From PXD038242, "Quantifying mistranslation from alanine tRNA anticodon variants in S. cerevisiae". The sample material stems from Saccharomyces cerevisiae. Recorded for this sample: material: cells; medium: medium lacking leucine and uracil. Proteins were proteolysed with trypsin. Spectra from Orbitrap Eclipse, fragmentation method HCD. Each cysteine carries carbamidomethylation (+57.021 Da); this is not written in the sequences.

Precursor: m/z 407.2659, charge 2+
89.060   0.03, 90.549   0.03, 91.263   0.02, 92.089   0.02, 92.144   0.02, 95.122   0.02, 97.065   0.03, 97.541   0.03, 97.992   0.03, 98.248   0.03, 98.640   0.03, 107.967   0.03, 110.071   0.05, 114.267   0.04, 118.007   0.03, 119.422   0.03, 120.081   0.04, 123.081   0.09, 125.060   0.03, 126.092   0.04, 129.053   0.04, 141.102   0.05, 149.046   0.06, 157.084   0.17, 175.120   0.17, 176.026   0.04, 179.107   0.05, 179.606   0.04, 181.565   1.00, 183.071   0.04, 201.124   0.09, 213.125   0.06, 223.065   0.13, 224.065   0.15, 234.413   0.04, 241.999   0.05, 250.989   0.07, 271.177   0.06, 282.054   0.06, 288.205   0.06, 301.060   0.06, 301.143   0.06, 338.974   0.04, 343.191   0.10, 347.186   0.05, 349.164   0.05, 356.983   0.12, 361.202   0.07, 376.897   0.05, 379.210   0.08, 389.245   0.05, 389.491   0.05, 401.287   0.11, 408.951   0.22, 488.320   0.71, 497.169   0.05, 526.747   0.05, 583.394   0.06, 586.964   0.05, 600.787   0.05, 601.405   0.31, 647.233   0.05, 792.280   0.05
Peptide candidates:
1. [Acetyl]-GLLSIIR | 70%
2. [Acetyl]-GLISLLR | 30%
I/L variants: identical fragment masses.
Matched peaks, taking the likeliest candidate: y4 = 488.320, y5 = 601.405, y1 = 175.120, y3 = 401.287, y2-NH3 = 271.177, y2 = 288.205, b2 = 213.125, y5-H2O = 583.394